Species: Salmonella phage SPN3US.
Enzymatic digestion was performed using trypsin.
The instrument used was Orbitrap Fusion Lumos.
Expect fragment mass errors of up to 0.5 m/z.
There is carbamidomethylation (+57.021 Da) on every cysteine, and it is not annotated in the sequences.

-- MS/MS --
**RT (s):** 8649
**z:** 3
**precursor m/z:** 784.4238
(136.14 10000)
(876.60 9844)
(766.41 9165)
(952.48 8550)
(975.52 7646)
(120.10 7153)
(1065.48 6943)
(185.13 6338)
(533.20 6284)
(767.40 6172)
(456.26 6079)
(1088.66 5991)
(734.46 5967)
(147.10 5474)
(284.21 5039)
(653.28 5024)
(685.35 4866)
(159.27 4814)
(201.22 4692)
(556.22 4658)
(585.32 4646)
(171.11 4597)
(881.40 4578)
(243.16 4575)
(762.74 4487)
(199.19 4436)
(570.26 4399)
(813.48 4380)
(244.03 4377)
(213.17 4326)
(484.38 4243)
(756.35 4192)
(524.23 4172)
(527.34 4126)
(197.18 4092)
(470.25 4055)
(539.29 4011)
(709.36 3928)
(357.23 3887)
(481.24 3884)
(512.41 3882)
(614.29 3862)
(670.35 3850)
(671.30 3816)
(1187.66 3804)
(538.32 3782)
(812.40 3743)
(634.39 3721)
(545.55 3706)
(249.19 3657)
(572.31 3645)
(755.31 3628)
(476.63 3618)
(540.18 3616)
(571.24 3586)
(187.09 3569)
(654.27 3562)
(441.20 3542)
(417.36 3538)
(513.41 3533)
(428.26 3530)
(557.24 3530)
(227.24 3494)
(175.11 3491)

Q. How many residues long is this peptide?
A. It contains 21 residues.

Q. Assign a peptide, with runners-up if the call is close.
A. YIM(+15.99)DGIGDALVVLVNLM(+15.99)ELIK, probability 99%

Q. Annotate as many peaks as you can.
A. [(136.14, "imm Y"), (876.60, "y7"), (766.41, "b7"), (952.48, "b9"), (975.52, "y8"), (1065.48, "b10"), (533.20, "b10++"), (1088.66, "y9"), (147.10, "y1"), (881.40, "b8"), (539.29, "b4"), (709.36, "b6"), (1187.66, "y10"), (249.19, "a2")]

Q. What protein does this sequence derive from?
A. Nucleotide pyrophosphohydrolase (SPN3US_0235, G5DEX8), residues 148 to 168.

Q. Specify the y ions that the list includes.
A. y1, y7, y8, y9 and y10.

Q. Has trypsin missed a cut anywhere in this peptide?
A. No, none.

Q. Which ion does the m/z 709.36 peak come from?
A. The ion at m/z 709.36 is b6, corresponding to the first 6 residues (YIMDGI), charge 1+.